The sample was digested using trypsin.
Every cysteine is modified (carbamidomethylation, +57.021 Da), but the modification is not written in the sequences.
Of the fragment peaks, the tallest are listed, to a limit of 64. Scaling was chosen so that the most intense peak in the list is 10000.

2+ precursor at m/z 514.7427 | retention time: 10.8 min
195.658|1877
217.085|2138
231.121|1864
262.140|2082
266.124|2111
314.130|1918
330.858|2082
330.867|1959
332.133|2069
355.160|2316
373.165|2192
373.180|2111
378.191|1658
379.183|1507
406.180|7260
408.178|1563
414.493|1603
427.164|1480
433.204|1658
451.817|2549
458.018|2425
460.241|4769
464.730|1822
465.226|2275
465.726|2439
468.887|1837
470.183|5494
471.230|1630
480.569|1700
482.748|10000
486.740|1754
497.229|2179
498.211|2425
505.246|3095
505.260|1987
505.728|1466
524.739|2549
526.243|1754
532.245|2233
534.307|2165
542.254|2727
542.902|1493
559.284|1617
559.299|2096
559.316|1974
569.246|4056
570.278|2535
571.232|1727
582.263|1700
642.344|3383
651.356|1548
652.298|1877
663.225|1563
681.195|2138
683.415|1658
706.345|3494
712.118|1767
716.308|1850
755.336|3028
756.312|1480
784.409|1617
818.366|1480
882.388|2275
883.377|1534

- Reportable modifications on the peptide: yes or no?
  Yes (oxidation on M5).

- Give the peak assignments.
  262.140 = y2+, 460.241 = y4+, 559.316 = y5+, 706.345 = y6+, 470.183 = b5+, 569.246 = b6+, 642.344 = y6-CH4SO+, 482.748 = prec-CH4SO++

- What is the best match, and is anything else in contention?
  {"GAGHM(+15.99)VPTDK": "firm"}

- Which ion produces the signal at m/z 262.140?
  m/z 262.140 is labelled y2+, which refers to the last 2 residues (DK), charge 1+.

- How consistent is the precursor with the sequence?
  The error is -4.7 ppm, given a calculated m/z of 514.7451.